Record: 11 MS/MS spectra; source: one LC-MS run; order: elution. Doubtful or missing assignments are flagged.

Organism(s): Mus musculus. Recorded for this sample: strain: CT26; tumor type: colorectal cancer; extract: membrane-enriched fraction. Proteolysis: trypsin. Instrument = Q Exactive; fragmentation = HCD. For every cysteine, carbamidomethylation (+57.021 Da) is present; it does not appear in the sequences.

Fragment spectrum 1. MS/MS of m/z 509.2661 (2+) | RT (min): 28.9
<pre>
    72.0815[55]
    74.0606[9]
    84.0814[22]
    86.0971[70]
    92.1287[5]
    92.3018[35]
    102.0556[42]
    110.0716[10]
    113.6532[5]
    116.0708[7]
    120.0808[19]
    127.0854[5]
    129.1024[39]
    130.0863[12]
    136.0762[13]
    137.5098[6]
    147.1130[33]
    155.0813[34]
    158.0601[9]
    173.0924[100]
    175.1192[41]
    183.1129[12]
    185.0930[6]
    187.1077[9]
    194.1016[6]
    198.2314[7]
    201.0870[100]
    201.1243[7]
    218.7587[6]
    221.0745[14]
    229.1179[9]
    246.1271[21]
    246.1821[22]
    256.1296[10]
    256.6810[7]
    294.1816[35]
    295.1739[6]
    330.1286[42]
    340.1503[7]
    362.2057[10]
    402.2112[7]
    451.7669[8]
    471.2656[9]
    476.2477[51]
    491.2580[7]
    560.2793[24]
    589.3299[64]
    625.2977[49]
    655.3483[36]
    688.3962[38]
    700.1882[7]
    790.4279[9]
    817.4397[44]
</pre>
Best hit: AEEVINNTK
Reliability: secure, 99%
Fragment assignments: {"b2": 201.0870, "a2": 173.0924, "imm L/I": 86.0971, "y5": 589.3299, "imm V": 72.0815, "y4": 476.2477, "y7": 817.4397, "b3": 330.1286, "imm E": 102.0556, "y1-H2O": 129.1024, "y6": 688.3962, "y1": 147.1130, "imm K-NH3": 84.0814, "y1-NH3": 130.0863, "y3": 362.2057, "imm T": 74.0606, "internal EV": 229.1179, "internal EV-CO": 201.1243, "y5(2+)": 295.1739}

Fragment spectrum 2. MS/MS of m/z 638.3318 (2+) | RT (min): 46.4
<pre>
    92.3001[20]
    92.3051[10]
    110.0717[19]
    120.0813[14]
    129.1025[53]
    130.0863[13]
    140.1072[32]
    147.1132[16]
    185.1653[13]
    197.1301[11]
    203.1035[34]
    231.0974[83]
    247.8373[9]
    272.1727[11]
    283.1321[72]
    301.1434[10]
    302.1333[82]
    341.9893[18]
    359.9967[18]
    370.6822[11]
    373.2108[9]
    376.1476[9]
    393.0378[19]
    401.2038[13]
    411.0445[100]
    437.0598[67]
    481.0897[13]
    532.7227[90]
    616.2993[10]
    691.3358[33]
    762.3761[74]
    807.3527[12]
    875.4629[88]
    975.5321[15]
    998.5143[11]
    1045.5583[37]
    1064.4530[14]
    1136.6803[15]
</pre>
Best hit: TEAVLAENTTAR
Reliability: probable, 90%
Fragment assignments: {"y8": 875.4629, "b2": 231.0974, "b3": 302.1333, "y7": 762.3761, "y10": 1045.5583, "a2": 203.1035, "y6": 691.3358, "b4": 401.2038, "a4": 373.2108}

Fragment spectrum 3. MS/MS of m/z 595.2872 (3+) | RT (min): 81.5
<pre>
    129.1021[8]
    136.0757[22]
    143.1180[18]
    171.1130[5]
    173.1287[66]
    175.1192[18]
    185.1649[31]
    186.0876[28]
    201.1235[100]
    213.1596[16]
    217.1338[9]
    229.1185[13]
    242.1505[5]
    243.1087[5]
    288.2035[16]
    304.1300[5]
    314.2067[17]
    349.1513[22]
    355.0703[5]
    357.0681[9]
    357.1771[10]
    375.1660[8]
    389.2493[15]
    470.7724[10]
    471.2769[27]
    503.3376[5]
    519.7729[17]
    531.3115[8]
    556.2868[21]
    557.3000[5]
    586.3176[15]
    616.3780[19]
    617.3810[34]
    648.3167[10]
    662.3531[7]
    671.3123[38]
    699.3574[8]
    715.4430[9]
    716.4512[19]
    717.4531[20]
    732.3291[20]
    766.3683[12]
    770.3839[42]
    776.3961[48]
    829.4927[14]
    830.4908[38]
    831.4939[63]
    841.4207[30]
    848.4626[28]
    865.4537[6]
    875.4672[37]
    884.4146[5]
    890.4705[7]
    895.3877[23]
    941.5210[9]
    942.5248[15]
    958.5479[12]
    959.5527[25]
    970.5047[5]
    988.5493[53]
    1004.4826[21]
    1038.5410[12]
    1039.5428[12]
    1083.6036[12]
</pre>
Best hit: VIQCFIQYGNEEQR
Reliability: probable, 90%
Fragment assignments: {"a2": 185.1649, "y7": 895.3877, "imm Y": 136.0757, "y6": 732.3291, "y1": 175.1192, "b2": 213.1596, "b5": 648.3167}

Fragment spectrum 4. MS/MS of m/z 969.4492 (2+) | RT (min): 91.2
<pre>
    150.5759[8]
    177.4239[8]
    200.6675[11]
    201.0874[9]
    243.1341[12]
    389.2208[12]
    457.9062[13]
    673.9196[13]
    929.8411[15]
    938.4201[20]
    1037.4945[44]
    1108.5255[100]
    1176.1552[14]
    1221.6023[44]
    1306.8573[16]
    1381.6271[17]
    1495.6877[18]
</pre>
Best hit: EALENCIAVQDFDQASK
Reliability: probable, 90%
Fragment assignments: {"y10": 1108.5255, "y11": 1221.6023, "y9": 1037.4945, "y8": 938.4201, "y13": 1495.6877, "y12": 1381.6271, "internal LE": 243.1341, "b2": 201.0874}

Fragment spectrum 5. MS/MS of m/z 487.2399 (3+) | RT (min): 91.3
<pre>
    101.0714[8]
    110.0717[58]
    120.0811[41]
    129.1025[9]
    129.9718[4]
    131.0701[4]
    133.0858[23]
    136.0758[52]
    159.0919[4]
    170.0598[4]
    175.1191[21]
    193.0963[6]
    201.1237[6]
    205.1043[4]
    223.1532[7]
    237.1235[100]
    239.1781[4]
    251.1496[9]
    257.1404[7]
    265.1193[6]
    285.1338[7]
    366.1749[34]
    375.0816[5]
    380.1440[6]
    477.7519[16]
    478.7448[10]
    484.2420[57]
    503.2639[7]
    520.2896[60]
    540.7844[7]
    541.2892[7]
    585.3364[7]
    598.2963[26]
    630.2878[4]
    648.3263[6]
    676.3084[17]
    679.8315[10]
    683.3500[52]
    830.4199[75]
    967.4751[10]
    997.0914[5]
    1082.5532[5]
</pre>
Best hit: TYDIHFYPTFR
Reliability: secure, 99%
Fragment assignments: {"a2": 237.1235, "y6": 830.4199, "y4": 520.2896, "imm H": 110.0717, "y7(2+)": 484.2420, "imm Y": 136.0758, "y5": 683.3500, "imm F": 120.0811, "internal DIH": 366.1749, "y9(2+)": 598.2963, "y1": 175.1191, "y10(2+)": 679.8315, "y7": 967.4751, "internal IH": 251.1496, "y8(2+) M+1": 541.2892, "y4-NH3": 503.2639, "internal HF-CO": 257.1404, "y8(2+)": 540.7844, "internal IH-CO": 223.1532, "internal HF": 285.1338, "b3": 380.1440, "b2": 265.1193, "b5": 630.2878}

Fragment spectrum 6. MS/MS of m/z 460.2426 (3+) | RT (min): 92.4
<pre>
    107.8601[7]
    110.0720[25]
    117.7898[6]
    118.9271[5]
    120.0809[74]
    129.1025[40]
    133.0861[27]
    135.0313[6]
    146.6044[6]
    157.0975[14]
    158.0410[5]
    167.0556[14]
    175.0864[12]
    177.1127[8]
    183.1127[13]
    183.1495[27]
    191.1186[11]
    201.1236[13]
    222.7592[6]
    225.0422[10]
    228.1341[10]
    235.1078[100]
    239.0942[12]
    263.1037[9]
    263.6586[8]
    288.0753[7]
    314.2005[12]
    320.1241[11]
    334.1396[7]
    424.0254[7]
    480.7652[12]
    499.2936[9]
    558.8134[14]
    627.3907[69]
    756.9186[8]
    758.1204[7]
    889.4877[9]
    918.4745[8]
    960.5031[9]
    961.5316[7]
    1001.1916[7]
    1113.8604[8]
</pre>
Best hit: DFGVAFDPLNRK
Reliability: probable, 90%
Fragment assignments: {"a2": 235.1078, "imm F": 120.0809, "y5": 627.3907, "y1-H2O": 129.1025, "internal GV": 157.0975, "y10(2+)": 558.8134, "y8(2+)": 480.7652, "y5(2+)": 314.2005, "b3": 320.1241, "internal LN": 228.1341, "y7": 889.4877, "b2": 263.1037, "internal AFD": 334.1396}

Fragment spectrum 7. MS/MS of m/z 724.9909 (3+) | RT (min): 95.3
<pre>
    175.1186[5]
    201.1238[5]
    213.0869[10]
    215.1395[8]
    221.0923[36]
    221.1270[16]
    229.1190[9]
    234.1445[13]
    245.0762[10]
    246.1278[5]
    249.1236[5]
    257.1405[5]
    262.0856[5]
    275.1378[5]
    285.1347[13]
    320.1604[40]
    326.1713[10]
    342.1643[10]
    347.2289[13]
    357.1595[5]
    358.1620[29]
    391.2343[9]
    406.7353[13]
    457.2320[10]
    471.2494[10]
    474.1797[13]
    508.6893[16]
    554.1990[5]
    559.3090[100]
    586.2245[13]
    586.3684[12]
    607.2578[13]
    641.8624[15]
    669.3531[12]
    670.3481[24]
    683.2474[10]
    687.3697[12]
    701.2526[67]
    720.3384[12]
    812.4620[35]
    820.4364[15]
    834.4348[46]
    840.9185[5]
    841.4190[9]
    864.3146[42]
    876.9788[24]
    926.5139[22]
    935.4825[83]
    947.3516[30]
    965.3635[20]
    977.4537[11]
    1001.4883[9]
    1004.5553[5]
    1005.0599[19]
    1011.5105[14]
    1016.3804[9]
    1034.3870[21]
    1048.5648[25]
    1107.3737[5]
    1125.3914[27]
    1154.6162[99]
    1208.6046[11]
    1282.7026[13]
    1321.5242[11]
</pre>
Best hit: HFDGEDYTCITFQPDLSK
Reliability: secure, 99%
Fragment assignments: {"y5": 559.3090, "y8": 935.4825, "b6": 701.2526, "y7": 834.4348, "b7": 864.3146, "b8-H2O": 947.3516, "b9": 1125.3914, "y9": 1048.5648, "b8": 965.3635, "internal TF-CO": 221.1270, "b5": 586.2245, "y2": 234.1445, "y3": 347.2289, "b8-H2O(2+)": 474.1797, "b2": 285.1347, "y6-H2O": 669.3531, "y6": 687.3697, "y10": 1208.6046, "b11-H2O": 1321.5242, "b6-H2O": 683.2474, "internal PDL": 326.1713, "internal ED": 245.0762, "internal PD": 213.0869, "internal DL": 229.1190, "internal IT": 215.1395, "internal TF": 249.1236, "internal TC": 262.0856, "a2": 257.1405, "b9-H2O(2+)": 554.1990, "internal LS": 201.1238, "b9-H2O": 1107.3737}

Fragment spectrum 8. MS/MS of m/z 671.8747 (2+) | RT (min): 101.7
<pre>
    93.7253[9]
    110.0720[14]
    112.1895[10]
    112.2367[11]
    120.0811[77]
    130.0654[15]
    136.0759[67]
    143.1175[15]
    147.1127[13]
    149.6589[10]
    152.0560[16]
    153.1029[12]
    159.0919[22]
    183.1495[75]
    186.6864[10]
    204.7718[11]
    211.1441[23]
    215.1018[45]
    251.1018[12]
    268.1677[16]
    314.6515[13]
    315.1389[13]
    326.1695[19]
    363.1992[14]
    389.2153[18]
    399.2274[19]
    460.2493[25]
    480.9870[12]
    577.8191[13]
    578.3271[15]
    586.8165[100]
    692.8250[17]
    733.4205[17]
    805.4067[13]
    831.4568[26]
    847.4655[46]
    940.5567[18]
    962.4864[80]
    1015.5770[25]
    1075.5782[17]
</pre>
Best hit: GLPLDGGPALSAFK
Reliability: probable, 90%
Fragment assignments: {"y12(2+)": 586.8165, "y10": 962.4864, "imm F": 120.0811, "internal LP-CO": 183.1495, "y9": 847.4655, "internal LP": 211.1441, "internal PLD": 326.1695, "y7": 733.4205, "y11": 1075.5782, "b3": 268.1677, "a2": 143.1175, "y12-H2O(2+)": 577.8191, "y1": 147.1127, "b2-H2O": 153.1029}

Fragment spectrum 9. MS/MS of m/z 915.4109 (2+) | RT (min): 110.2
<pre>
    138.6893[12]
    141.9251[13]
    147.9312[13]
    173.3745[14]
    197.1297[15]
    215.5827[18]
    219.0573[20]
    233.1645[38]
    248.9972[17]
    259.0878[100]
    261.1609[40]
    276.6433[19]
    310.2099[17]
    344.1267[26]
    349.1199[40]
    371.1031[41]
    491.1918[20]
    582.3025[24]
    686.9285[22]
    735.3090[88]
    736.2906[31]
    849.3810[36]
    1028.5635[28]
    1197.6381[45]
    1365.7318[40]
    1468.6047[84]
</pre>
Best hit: LFTPMDFEIEGNCEK
Reliability: probable, 90%
Fragment assignments: {"y12": 1468.6047, "b2": 261.1609, "a2": 233.1645, "y7": 849.3810, "y6": 736.2906, "internal PMD": 344.1267}

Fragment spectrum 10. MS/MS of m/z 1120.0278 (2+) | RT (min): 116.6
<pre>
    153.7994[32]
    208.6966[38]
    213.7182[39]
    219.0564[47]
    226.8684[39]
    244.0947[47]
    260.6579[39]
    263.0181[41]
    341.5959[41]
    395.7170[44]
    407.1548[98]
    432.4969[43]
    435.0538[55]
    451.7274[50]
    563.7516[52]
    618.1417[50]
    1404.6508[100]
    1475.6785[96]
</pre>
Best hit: QDYLMLATLDENEEVVDGGK
Reliability: uncertain, 60%
Fragment assignments: {"y13": 1404.6508, "b3": 407.1548, "y14": 1475.6785, "b2": 244.0947}

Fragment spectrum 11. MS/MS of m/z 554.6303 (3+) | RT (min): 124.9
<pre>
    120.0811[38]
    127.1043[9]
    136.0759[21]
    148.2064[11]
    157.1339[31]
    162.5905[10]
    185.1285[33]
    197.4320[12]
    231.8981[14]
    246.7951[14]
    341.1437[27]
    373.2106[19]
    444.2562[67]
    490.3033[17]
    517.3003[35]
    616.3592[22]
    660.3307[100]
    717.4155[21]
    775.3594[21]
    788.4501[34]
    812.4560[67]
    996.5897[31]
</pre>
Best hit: ALSPQDYVATVADALK
Reliability: probable, 90%
Fragment assignments: {"y9(2+)": 444.2562, "y5": 517.3003, "y8": 788.4501, "b2": 185.1285, "a2": 157.1339, "internal PQD": 341.1437, "y6": 616.3592, "y7": 717.4155, "imm Y": 136.0759, "b7": 775.3594}